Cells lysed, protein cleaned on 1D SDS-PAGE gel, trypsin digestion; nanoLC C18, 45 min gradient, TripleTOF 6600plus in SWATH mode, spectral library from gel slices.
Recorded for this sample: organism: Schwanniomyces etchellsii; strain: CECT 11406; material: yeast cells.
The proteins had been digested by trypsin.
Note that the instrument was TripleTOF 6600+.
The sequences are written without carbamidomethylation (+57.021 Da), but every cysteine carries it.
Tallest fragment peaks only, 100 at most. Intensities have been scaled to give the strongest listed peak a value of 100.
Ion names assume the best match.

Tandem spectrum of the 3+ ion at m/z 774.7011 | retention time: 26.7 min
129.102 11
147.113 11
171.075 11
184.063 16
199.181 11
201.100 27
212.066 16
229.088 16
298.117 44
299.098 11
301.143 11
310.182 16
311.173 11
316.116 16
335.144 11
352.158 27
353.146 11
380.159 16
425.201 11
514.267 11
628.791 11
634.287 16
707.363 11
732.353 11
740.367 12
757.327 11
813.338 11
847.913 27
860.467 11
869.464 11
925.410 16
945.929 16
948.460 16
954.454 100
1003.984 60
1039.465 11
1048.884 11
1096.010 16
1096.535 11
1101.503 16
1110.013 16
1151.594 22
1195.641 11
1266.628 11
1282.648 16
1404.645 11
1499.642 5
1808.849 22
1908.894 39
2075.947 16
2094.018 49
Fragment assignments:
147.113 y1
310.182 y2
425.201 y3
925.410 y7
1151.594 y9
1266.628 y10
847.913 y14^2+
1808.849 y15
954.454 y16^2+
1003.984 y17^2+
2094.018 y18
514.267 b5
129.102 y1-H2O
945.929 y16-NH3^2+
1096.010 y19-NH3^2+
212.066 b2-NH3
298.117 b3-H2O
299.098 b3-NH3
1039.465 b10-NH3
634.287 b12-NH3^2+
201.100 a2
Best candidate: NNSVVNGAYHDLLIEEEDYK (99%)
Chemical formula: C101H152N26O37 | Calculated mass: 2321.0812 Da | Share of listed intensity explained: 56%